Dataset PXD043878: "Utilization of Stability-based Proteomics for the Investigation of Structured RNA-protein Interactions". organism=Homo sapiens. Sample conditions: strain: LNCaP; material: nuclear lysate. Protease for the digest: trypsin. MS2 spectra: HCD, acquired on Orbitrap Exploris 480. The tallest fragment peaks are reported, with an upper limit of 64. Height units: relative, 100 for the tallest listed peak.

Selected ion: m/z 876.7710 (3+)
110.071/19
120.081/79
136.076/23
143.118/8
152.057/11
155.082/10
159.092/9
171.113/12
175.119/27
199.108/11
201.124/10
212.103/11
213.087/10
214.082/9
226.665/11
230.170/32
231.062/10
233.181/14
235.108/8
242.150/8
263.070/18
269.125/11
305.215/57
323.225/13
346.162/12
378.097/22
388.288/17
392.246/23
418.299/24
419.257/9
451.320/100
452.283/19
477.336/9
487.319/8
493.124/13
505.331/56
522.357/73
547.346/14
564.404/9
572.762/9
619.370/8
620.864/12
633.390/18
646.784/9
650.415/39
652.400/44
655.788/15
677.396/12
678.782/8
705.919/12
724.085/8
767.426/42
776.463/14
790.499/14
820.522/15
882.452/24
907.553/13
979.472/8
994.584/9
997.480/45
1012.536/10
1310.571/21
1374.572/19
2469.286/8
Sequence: [TMTpro]-SIFDDDM[Oxidation]DDIFSSGIQAK[TMTpro]
Confidence: very strong
Formula: C102[13C]14H180N22[15N]4O40S | Calculated monoisotopic mass: 2627.2922 Da | Mass error: -0.4 ppm | Share of listed intensity explained: 63% | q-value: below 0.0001 | Taxon: Homo sapiens
Interpreted peaks:
m/z 120.081: F immonium
m/z 143.118: int. GI-CO
m/z 171.113: int. GI
m/z 231.062: int. DD
m/z 235.108: int. FS
m/z 242.150: int. IQ
m/z 263.070: int. DM[Oxidation]
m/z 305.215: whole tag
m/z 378.097: int. DDM[Oxidation]
m/z 392.246: b1
m/z 451.320: y1
m/z 477.336: a2
m/z 487.319: b2-H2O
m/z 493.124: int. DDDM[Oxidation]
m/z 505.331: b2
m/z 522.357: y2
m/z 633.390: y3-NH3
m/z 650.415: y3
m/z 652.400: b3
m/z 767.426: b4
m/z 820.522: y5
m/z 882.452: b5
m/z 907.553: y6
m/z 979.472: b6-H2O
m/z 994.584: y7
m/z 997.480: b6
m/z 1310.571: b9-CH4SO
m/z 1374.572: b9